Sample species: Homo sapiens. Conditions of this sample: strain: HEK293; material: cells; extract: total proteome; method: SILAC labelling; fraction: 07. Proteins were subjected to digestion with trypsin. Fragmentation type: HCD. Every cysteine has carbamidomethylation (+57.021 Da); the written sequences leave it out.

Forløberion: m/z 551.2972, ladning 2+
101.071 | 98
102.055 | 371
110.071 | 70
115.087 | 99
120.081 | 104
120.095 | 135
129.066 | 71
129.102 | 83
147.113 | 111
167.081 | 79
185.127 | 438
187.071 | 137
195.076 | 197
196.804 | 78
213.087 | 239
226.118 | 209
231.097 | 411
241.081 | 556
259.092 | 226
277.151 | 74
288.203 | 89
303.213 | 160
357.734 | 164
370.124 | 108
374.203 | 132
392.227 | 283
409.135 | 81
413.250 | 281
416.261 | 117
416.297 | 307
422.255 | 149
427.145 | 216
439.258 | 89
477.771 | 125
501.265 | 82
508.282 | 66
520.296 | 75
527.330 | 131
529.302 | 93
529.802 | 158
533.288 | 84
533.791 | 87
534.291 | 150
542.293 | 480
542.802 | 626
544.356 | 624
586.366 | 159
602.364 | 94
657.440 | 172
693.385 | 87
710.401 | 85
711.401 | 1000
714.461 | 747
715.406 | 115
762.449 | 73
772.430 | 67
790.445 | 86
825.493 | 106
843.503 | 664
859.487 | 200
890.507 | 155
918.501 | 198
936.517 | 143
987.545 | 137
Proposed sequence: EEEGLQLRK
How sure: 0.50
Not ruled out: EEEGIQLRK, probability 0.50
Matched peaks for the leading candidate: 101.071 immonium Q | 102.055 a1 | 129.102 y1-H2O | 147.113 y1 | 187.071 int EG | 231.097 a2 | 241.081 b2-H2O | 259.092 b2 | 303.213 y2 | 357.734 y6++ | 370.124 b3-H2O | 413.250 y7-H2O++ | 416.297 y3 | 422.255 y7++ | 427.145 b4-H2O | 477.771 y8-H2O++ | 527.330 y4-NH3 | 542.293 parent-H2O++ | 544.356 y4 | 657.440 y5 | 714.461 y6 | 825.493 y7-H2O | 843.503 y7